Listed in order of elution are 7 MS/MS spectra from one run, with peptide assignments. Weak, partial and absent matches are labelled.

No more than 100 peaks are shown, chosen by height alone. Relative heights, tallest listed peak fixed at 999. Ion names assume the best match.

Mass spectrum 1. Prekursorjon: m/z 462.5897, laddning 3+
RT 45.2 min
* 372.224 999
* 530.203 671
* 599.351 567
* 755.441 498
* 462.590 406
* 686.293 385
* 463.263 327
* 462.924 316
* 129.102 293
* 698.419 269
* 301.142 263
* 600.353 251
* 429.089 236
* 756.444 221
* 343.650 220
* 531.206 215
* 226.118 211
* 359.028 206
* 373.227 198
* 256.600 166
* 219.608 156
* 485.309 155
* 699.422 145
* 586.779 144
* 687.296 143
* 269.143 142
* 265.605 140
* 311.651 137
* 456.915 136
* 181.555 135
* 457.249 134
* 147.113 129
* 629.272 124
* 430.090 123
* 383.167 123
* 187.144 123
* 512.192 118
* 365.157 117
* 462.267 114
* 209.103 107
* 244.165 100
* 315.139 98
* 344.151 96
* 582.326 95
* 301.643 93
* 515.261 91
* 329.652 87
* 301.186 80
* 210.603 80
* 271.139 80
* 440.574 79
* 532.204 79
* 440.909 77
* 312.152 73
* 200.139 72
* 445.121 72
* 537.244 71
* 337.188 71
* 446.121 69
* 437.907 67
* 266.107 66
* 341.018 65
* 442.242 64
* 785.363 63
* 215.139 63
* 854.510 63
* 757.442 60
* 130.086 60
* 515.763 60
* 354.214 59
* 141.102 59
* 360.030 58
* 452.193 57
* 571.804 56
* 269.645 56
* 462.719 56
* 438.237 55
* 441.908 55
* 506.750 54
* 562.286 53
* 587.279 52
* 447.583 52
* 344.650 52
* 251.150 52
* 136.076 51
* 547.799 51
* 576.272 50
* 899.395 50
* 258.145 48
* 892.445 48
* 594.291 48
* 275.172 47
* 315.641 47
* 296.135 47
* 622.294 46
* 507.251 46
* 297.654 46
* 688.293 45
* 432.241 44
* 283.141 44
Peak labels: no ion series assigned
Best candidate: no confident match

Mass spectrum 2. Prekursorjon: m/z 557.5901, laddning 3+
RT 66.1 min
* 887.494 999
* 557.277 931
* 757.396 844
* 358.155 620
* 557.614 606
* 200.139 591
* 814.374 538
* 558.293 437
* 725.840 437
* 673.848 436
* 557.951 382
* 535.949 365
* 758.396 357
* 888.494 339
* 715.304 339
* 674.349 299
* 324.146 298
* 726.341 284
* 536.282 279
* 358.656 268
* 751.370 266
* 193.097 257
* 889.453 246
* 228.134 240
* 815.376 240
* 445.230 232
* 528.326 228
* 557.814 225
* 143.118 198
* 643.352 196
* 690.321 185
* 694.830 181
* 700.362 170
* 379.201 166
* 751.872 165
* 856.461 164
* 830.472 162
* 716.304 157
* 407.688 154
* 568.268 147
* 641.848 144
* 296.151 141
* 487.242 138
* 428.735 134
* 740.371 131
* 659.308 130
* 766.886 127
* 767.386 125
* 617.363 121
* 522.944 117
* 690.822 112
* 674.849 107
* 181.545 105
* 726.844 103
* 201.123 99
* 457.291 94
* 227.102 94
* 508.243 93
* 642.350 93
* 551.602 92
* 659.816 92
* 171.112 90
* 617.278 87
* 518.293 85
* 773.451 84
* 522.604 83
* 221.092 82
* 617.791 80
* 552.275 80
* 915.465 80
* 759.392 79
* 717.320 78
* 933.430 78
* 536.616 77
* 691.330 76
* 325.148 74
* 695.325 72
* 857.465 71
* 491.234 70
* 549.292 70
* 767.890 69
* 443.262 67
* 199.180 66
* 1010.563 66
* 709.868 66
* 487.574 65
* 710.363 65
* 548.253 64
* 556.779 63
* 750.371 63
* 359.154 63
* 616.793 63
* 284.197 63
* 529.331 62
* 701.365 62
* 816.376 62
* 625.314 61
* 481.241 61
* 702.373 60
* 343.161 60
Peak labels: 725.840 -> y12++; 726.341 -> y12++ isotope; 193.097 -> a2+; 690.321 -> y11++; 487.242 -> y4-NH3+; 690.822 -> y11++ isotope; 726.844 -> y12++ 2nd isotope; 221.092 -> b2+; 717.320 -> y12-NH3++; 616.793 -> y10++
Best candidate: GYAFNH(+57.02)SADFETVR [speculative]; GYAFNHSADFE(+57.02)TVR [speculative]; GYAFNHSAD(+57.02)FETVR [speculative]

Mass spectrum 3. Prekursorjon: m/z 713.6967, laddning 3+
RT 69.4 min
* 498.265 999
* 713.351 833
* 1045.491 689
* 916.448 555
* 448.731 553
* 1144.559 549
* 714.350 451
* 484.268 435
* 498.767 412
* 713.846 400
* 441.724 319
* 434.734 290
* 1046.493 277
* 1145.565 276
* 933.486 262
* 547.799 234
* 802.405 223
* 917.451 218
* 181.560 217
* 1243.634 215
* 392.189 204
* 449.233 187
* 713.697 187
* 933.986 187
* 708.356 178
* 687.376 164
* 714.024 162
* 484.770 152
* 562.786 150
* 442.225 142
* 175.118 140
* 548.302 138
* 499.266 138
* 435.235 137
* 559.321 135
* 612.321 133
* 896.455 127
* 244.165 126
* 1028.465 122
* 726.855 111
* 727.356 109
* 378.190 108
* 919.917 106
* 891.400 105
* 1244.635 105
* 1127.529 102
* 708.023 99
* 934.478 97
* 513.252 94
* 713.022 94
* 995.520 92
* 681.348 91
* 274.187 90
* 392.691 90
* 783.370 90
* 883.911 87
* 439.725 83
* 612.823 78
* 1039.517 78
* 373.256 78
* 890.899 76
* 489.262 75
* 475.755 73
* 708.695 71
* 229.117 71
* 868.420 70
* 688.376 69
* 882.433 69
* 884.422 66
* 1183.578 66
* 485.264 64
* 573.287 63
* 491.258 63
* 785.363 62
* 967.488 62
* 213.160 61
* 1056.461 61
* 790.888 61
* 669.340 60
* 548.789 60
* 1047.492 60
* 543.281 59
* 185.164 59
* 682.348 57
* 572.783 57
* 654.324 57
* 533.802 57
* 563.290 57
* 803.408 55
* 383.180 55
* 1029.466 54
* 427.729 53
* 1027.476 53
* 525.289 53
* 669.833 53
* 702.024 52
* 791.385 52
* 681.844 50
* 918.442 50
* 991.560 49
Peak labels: 498.265 -> b9++; 1045.491 -> y9+; 916.448 -> y8+; 448.731 -> b8++; 1144.559 -> y10+; 498.767 -> b9++ isotope; 1046.493 -> y9+ isotope; 1145.565 -> y10+ isotope; 547.799 -> b10++; 802.405 -> y7+; 917.451 -> y8+ isotope; 1243.634 -> y11+; 392.189 -> b7++; 449.233 -> b8++ isotope; 713.697 -> prec+++; 708.356 -> prec-NH3+++ isotope; 687.376 -> y6+; 175.118 -> y1+; 548.302 -> b10++ isotope; 499.266 -> b9++ 2nd isotope; 559.321 -> y5+; 612.321 -> b11++; 896.455 -> b8+; 1028.465 -> y9-NH3+; 726.855 -> b13++; 727.356 -> b13++ isotope; 1244.635 -> y11+ isotope; 1127.529 -> y10-NH3+; 708.023 -> prec-NH3+++; 995.520 -> b9+; 274.187 -> y2+; 392.691 -> b7++ isotope; 783.370 -> b7+; 883.911 -> b16++; 439.725 -> b8-H2O++; 612.823 -> b11++ isotope; 373.256 -> y3+; 489.262 -> b9-H2O++; 708.695 -> prec-NH3+++ 2nd isotope; 229.117 -> internal-EV; 688.376 -> y6+ isotope; 573.287 -> y10++ isotope; 491.258 -> b5-CH4SO+; 213.160 -> internal-VL; 790.888 -> b14++; 669.340 -> b12++; 1047.492 -> y9+ 2nd isotope; 185.164 -> internal-VL-CO; 572.783 -> y10++; 803.408 -> y7+ isotope; 383.180 -> b7-H2O++; 1029.466 -> y9-NH3+ isotope; 1027.476 -> y9-H2O+; 791.385 -> b14++ isotope
Best candidate: M(+15.99)AKPE(-18.01)EVLVVENDQGEVVR [tentative]; M(+15.99)AKPEE(-18.01)VLVVENDQGEVVR [tentative]; MAKP(+15.99)E(-18.01)EVLVVENDQGEVVR [speculative]

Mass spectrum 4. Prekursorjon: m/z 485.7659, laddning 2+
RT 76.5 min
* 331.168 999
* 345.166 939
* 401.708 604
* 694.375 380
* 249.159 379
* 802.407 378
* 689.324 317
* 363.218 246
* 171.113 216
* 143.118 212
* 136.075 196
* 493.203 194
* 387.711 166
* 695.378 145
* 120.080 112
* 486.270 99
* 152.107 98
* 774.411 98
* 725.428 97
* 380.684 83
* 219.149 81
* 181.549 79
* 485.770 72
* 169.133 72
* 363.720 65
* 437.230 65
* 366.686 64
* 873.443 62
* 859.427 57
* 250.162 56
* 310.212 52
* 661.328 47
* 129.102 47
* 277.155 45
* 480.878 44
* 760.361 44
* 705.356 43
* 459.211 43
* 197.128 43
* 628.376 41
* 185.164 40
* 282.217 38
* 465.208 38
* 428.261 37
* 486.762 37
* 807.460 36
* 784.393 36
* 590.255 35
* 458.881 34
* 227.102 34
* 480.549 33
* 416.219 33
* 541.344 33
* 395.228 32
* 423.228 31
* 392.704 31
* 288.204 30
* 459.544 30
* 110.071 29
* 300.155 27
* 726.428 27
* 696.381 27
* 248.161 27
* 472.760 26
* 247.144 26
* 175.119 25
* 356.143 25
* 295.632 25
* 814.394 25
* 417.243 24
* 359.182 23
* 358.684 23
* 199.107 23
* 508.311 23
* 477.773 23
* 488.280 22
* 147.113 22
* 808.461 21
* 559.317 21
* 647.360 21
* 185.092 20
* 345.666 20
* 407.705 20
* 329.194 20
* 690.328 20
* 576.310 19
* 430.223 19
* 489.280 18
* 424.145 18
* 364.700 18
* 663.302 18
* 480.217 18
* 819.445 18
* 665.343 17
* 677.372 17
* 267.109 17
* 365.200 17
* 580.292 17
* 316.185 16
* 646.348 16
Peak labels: 694.375 -> y6+; 249.159 -> a2+; 136.075 -> immonium Y; 695.378 -> y6+ isotope; 120.080 -> immonium F; 250.162 -> a2+ isotope; 129.102 -> y1-H2O+; 277.155 -> b2+; 705.356 -> b6-H2O+; 807.460 -> y7+; 395.228 -> y3+; 696.381 -> y6+ 2nd isotope; 248.161 -> y2+; 508.311 -> y4+; 147.113 -> y1+; 808.461 -> y7+ isotope
Best candidate: YIGEIFTK [fair]

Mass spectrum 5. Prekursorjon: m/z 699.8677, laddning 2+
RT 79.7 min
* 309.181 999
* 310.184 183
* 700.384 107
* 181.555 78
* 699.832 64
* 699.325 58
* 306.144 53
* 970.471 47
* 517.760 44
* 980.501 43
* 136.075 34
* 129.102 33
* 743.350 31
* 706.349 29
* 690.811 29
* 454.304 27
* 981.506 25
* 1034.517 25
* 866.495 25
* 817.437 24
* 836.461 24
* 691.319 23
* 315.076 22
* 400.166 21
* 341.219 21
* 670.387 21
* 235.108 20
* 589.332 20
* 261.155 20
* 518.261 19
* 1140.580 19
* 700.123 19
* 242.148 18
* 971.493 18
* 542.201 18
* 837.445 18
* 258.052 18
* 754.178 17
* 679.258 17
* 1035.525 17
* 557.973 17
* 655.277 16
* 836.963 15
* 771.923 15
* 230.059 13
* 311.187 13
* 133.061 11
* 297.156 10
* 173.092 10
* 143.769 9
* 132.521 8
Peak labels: 306.144 -> b3+; 980.501 -> y8+; 136.075 -> immonium Y; 981.506 -> y8+ isotope; 817.437 -> y7+; 670.387 -> y6-H2O+; 589.332 -> y5+; 261.155 -> y2+; 133.061 -> y1+
Best candidate: AAYLYEVSQLKN [good]
Mods: none
Share of listed intensity explained: 10%

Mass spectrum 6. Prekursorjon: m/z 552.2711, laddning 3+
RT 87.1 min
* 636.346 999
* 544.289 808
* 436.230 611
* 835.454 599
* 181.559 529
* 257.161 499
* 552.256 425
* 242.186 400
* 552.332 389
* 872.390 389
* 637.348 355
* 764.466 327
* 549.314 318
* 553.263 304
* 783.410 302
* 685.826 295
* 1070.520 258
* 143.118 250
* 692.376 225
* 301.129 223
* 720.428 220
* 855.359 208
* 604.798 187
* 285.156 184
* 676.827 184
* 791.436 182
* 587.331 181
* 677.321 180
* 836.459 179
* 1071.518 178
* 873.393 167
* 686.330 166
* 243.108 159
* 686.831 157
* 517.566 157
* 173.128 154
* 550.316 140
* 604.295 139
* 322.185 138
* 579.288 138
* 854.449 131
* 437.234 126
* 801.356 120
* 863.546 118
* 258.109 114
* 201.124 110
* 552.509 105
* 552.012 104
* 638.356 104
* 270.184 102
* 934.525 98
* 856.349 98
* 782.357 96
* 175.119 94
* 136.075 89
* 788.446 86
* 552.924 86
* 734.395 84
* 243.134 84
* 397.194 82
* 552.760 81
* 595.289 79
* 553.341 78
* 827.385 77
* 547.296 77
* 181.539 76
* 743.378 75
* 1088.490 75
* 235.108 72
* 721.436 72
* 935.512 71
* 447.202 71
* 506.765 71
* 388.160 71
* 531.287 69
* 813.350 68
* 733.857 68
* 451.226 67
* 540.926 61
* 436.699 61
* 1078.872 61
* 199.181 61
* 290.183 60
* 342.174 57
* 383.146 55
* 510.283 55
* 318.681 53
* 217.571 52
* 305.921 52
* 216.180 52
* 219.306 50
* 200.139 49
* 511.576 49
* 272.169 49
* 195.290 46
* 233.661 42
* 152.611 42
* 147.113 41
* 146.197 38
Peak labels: 636.346 -> y5+; 436.230 -> y3+; 257.161 -> a2+; 872.390 -> b7+; 637.348 -> y5+ isotope; 549.314 -> y4+; 783.410 -> y6+; 685.826 -> y11++; 1070.520 -> y9+; 301.129 -> internal-YH; 855.359 -> b7-NH3+; 604.798 -> y10++ isotope; 285.156 -> b2+; 676.827 -> y11-H2O++; 1071.518 -> y9+ isotope; 873.393 -> b7+ isotope; 686.330 -> y11++ isotope; 686.831 -> y11++ 2nd isotope; 173.128 -> internal-SI-CO; 550.316 -> y4+ isotope; 604.295 -> y10++; 322.185 -> y2+; 854.449 -> y7+; 437.234 -> y3+ isotope; 801.356 -> b6+; 201.124 -> internal-SI; 638.356 -> y5+ 2nd isotope; 175.119 -> y1+; 136.075 -> immonium Y; 595.289 -> y10-H2O++; 235.108 -> internal-FS; 388.160 -> internal-YHS; 733.857 -> y12-NH3++; 436.699 -> b7++
Best candidate: (+57.02)-NLYHSEAFSINFR [tentative]

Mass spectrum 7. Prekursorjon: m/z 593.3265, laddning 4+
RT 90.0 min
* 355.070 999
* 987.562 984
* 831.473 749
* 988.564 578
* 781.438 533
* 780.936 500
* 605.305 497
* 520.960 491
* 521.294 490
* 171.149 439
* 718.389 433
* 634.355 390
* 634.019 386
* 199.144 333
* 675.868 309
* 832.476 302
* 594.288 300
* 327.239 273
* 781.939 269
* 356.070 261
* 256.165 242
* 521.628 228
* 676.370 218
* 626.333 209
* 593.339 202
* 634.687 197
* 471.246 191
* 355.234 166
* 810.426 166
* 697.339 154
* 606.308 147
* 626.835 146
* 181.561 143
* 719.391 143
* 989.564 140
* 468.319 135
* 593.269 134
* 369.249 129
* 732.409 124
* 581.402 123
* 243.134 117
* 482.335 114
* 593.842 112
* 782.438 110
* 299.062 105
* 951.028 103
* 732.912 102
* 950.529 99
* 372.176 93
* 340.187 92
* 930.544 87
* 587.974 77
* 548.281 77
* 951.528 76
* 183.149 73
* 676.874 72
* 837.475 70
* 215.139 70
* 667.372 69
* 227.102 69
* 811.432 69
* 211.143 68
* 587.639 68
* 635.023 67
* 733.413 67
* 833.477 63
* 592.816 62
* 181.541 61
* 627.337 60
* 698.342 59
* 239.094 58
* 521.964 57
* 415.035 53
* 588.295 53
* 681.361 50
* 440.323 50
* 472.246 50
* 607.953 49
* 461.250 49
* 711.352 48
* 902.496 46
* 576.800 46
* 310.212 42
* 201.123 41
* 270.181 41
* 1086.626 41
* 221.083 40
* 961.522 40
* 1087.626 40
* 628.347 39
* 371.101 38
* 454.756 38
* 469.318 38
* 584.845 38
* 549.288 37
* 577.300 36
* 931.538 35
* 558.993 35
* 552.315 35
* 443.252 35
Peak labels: 781.438 -> y13++ isotope; 780.936 -> y13++; 520.960 -> y13+++; 521.294 -> y13+++ isotope; 634.355 -> y16+++ isotope; 634.019 -> y16+++; 675.868 -> y11++; 781.939 -> y13++ 2nd isotope; 521.628 -> y13+++ 2nd isotope; 676.370 -> y11++ isotope; 626.333 -> y10++; 634.687 -> y16+++ 2nd isotope; 471.246 -> b4+; 810.426 -> b7+; 697.339 -> b6+; 626.835 -> y10++ isotope; 732.409 -> y12++; 243.134 -> b2+; 782.438 -> y13++ 3rd isotope; 951.028 -> y16++ isotope; 732.912 -> y12++ isotope; 950.529 -> y16++; 372.176 -> b3+; 340.187 -> internal-PEL; 951.528 -> y16++ 2nd isotope; 676.874 -> y11++ 2nd isotope; 837.475 -> y14++; 215.139 -> a2+; 811.432 -> b7+ isotope; 635.023 -> y16+++ 3rd isotope; 733.413 -> y12++ 2nd isotope; 627.337 -> y10++ 2nd isotope; 698.342 -> b6+ isotope; 521.964 -> y13+++ 3rd isotope; 681.361 -> y5+; 472.246 -> b4+ isotope; 576.800 -> y9++; 310.212 -> internal-PLV; 577.300 -> y9++ isotope; 552.315 -> y4+; 443.252 -> a4+
Best candidate: IEEVPELPLVVEDKVEGYK(+57.02)K [fair]

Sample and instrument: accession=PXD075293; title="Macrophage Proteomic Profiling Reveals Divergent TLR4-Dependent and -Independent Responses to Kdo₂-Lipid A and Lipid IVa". Sample species: Mus musculus. Urea lysis, TCEP reduction, iodoacetamide alkylation, overnight trypsin digestion, C18 ZipTip desalting; nano-LC C18 50 cm column, 190 min gradient, Orbitrap Fusion Eclipse, positive mode, data-dependent HCD, label-free. Recorded for this sample: strain: immortalized bone-marrow-derived macrophages (iBMDM); material: cells; genotype: wild type; treatment: Pam3CSK4 priming then transfected Kdo2-lipid A (double stimulation); time: 6 h priming then 24 h transfection. Enzymatic digestion was performed using trypsin. Fragmentation was carried out by HCD.